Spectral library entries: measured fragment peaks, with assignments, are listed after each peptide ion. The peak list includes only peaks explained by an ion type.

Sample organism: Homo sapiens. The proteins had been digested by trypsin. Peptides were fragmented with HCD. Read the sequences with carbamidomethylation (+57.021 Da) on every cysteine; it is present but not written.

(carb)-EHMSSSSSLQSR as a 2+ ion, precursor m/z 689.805
#1 peak(175.119, 23) y1
#2 peak(262.151, 6) y2
#3 peak(282.120, 4) a2
#4 peak(292.104, 4) b2-H2O
#5 peak(310.115, 100) b2
#6 peak(373.184, 7) y3-NH3
#7 peak(390.211, 10) y3
#8 peak(413.160, 9) a3
#9 peak(441.155, 14) b3
#10 peak(510.181, 4) b4-H2O
#11 peak(528.187, 8) b4
#12 peak(590.324, 7) y5
#13 peak(603.781, 31) y11²⁺
#14 peak(677.357, 15) y6
#15 peak(681.292, 7) p-NH3²⁺
#16 peak(764.390, 28) y7
#17 peak(833.417, 9) y8-H2O
Estimated confidence: secure, 99%

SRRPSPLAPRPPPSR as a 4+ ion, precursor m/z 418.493
#1 peak(112.087, 8) immonium R-NH3
#2 peak(158.092, 7) y1-NH3
#3 peak(169.098, 4) internal AP
#4 peak(175.119, 41) y1
#5 peak(195.112, 6) internal PP
#6 peak(200.624, 25) b3²⁺
#7 peak(228.631, 5) y4²⁺
#8 peak(254.158, 8) internal RP
#9 peak(277.159, 8) y5²⁺
#10 peak(332.680, 9) b6-NH3²⁺
#11 peak(359.203, 24) y3
#12 peak(373.555, 100) b10³⁺
#13 peak(395.219, 6) y7-NH3²⁺
#14 peak(400.242, 8) b3
#15 peak(403.733, 39) y7²⁺
#16 peak(405.906, 13) b11³⁺
#17 peak(413.992, 11) p-H2O⁴⁺
#18 peak(414.241, 26) p-NH3⁴⁺
#19 peak(433.253, 60) b8²⁺
#20 peak(439.253, 26) y8²⁺
#21 peak(456.256, 25) y4
#22 peak(476.614, 7) y13³⁺
#23 peak(495.793, 27) y9²⁺
#24 peak(499.615, 12) b14³⁺
#25 peak(544.323, 54) y10²⁺
#26 peak(551.315, 29) b10-NH3²⁺
#27 peak(553.308, 84) y5
#28 peak(567.299, 29) b5-NH3
#29 peak(636.360, 11) y12²⁺
Estimated confidence: secure, 99%